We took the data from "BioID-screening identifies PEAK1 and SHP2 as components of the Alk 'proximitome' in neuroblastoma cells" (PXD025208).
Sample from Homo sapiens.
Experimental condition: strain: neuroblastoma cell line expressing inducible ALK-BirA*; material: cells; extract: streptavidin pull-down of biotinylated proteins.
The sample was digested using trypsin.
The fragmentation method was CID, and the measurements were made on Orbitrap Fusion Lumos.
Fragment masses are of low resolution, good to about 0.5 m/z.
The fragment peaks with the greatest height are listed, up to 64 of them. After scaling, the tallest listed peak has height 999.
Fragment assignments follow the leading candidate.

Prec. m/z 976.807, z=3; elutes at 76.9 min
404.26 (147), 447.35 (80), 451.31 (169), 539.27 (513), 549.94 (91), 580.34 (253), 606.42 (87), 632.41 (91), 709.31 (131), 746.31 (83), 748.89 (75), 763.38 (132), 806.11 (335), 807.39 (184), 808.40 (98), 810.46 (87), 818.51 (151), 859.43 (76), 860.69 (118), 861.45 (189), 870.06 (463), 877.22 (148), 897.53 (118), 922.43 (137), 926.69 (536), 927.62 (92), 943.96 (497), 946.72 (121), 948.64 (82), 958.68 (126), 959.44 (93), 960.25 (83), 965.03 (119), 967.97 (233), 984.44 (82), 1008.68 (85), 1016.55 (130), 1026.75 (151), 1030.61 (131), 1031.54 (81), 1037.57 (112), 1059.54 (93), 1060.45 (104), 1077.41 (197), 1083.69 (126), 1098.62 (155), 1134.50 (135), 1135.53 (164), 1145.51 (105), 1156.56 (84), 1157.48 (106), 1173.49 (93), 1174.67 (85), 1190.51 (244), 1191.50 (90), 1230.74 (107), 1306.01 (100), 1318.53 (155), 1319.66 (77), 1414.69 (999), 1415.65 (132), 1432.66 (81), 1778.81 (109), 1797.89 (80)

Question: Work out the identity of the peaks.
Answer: {"y1": 451.31, "b9++": 539.27, "y7++": 549.94, "y2": 580.34, "y8++": 606.42, "y3": 709.31, "b6-NH3": 746.31, "y11++": 748.89, "b6": 763.38, "y12++": 806.11, "y4": 810.46, "y13++": 870.06, "b7": 877.22, "y5": 897.53, "y14++": 926.69, "y6": 984.44, "b18++": 1016.55, "y16++": 1026.75, "b9-NH3 or b19++": 1060.45, "b9": 1077.41, "y17++": 1083.69, "y7": 1098.62, "y18++": 1157.48, "b10-NH3": 1173.49, "b10-NH3 iso1": 1174.67, "b10": 1190.51, "b10 iso1": 1191.50, "b22-H2O++": 1230.74, "b11": 1318.53, "b11 iso1": 1319.66, "b12-H2O": 1414.69, "b12-H2O iso1": 1415.65, "b12": 1432.66}

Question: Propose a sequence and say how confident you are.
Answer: QEDENFNSLLQNGDILNSSTEEK(+304.21) (confidence 99%)

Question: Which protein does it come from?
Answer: Erbin (ERBIN, Q96RT1), residues 697 to 719.